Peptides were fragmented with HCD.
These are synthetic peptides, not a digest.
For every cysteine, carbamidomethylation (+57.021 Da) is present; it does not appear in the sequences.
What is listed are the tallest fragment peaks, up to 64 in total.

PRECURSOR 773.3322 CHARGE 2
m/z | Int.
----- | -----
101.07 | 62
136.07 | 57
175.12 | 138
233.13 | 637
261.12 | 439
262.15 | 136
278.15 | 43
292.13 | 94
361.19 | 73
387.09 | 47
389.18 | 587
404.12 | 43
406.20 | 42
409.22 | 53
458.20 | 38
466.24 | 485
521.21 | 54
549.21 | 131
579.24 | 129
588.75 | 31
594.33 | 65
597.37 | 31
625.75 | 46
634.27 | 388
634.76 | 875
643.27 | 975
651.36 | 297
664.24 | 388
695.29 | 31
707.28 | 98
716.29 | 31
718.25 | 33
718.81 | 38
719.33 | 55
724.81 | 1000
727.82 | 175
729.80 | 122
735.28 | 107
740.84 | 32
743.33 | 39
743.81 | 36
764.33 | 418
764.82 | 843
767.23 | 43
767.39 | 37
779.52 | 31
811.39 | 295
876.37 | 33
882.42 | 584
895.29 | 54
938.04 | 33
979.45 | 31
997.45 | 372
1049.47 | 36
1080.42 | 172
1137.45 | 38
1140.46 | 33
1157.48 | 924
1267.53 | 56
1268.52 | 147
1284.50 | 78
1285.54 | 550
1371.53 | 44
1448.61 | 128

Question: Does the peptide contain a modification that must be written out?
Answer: None to report.

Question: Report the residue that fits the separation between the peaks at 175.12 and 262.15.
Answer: Subtraction gives 87.03, which matches the residue mass of serine (S) (87.03).

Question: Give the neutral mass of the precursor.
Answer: By the relation M = (m/z − 1.00728) × 2, M is 1544.650 Da.

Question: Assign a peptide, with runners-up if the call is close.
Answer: PYQCDACGKGFSR
Match confidence: secure, 99%

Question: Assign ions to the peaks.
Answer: 101.07 -> Imm-Q | 136.07 -> Imm-Y | 175.12 -> y1+ | 233.13 -> a2+ | 261.12 -> b2+ | 262.15 -> y2+ | 292.13 -> YQ internal | 361.19 -> a3+ | 389.18 -> b3+ | 404.12 -> QCD internal | 406.20 -> y7++ | 409.22 -> y3+ | 466.24 -> y4+ | 521.21 -> a4+ | 549.21 -> b4+ | 579.24 -> y10++ | 594.33 -> y5+ | 634.27 -> y11-H2O++ | 634.76 -> y11-NH3++ | 643.27 -> y11++ | 651.36 -> y6+ | 664.24 -> b5+ | 707.28 -> a6+ | 716.29 -> y12-NH3++ | 718.25 -> b6-NH3+ | 724.81 -> y12++ | 735.28 -> b6+ | 764.33 -> p-H2O++ | 764.82 -> p-NH3++ | 811.39 -> y7+ | 882.42 -> y8+ | 997.45 -> y9+ | 1080.42 -> b9+ | 1137.45 -> b10+ | 1140.46 -> y10-NH3+ | 1157.48 -> y10+ | 1267.53 -> y11-H2O+ | 1268.52 -> y11-NH3+ | 1284.50 -> b11+ | 1285.54 -> y11+ | 1371.53 -> b12+ | 1448.61 -> y12+

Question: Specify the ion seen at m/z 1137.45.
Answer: That's b10+ at m/z 1137.45, in other words the first 10 residues (PYQCDACGKG), charge 1+.

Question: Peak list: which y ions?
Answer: y1, y2, y3, y4, y5, y6, y7, y8, y9, y10, y11 and y12.